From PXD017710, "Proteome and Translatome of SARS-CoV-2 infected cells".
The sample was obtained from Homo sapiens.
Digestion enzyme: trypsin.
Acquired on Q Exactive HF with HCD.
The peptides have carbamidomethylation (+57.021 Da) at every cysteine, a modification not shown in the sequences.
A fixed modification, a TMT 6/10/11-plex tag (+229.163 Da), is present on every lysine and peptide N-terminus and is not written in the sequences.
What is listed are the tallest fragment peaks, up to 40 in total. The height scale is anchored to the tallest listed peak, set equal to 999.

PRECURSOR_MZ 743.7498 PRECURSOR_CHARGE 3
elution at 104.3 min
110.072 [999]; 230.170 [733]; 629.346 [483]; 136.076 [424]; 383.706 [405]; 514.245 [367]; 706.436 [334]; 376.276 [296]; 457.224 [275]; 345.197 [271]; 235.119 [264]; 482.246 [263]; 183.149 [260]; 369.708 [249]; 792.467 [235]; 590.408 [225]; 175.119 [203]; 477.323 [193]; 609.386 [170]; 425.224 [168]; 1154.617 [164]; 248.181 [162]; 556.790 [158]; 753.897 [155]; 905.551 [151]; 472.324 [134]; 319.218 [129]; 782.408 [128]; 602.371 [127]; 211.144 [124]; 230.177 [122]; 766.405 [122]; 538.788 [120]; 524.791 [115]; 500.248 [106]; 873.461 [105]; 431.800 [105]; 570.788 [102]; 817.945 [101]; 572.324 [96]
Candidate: N(deam)GGLGHM(ox)NIALLSDLTK (almost certain, 99%)
Mods: deamidation on N1 and oxidation on M7; Formula: C91[13C]8H167N23[15N]2O30S; Precursor mass error: +1.6 ppm; Bond coverage: 12 of 16; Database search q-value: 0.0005; Organism: Homo sapiens; Neutral mass: 2228.228 Da; Order not fixed by the main ion series: G2-L4, A10-L11, S13-D14
Matched peaks: y(1) at 376.276 | y(2) at 477.323 | y(3) at 590.408 | y(5) at 792.467 | y(6) at 905.551 | b(1) at 345.197 | b(4) at 572.324 | b(5) at 629.346 | b(6) at 766.405 | b(6)²⁺ at 383.706 | b(7)²⁺ at 457.224 | b(8)²⁺ at 514.245 | b(9)²⁺ at 570.788 | b(13)-H2O²⁺ at 753.897 | imm(H) at 110.072 | whole tag at 230.170